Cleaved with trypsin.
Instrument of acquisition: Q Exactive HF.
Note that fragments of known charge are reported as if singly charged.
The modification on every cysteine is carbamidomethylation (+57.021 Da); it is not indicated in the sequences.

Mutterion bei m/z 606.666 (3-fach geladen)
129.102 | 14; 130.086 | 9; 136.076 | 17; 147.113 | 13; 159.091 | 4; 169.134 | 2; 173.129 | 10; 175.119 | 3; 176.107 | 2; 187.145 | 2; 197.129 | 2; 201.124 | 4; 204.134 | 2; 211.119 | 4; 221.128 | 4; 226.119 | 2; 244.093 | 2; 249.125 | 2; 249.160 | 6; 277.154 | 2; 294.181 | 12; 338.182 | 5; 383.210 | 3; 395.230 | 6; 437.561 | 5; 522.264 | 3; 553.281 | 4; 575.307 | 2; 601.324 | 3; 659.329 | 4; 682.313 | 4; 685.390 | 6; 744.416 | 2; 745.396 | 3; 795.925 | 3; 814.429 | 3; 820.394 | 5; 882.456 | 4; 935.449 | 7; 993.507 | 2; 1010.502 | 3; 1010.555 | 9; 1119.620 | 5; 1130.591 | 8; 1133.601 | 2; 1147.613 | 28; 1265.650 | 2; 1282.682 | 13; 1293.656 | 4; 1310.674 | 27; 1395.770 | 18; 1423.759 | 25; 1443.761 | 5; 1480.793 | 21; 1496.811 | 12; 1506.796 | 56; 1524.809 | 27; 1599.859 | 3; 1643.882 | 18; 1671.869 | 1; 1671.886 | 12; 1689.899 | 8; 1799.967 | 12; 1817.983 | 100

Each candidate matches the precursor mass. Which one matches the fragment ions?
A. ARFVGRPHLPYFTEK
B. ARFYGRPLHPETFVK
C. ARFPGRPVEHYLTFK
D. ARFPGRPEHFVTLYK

(C)

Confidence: near certain, 99%
Annotated peaks:
- y1-H2O+, 129.102
- y1-NH3+, 130.086
- Y immonium, 136.076
- y1+, 147.113
- int(PV-CO), 169.134
- int(PV), 197.129
- b2-NH3+, 211.119
- int(TF-CO), 221.128
- int(TF), 249.125
- y2-NH3+, 277.154
- y2+, 294.181
- b7-NH3++, 383.210
- y3+, 395.230
- b6+, 685.390
- y13++, 795.925
- b9+, 1010.555
- a10+, 1119.620
- b10-NH3+, 1130.591
- y9+, 1133.601
- b10+, 1147.613
- a11+, 1282.682
- b11-NH3+, 1293.656
- b11+, 1310.674
- a12+, 1395.770
- b12+, 1423.759
- a13+, 1496.811
- b13-H2O+, 1506.796
- b13+, 1524.809
- a14+, 1643.882
- b14+, 1671.869
- precursor+, 1817.983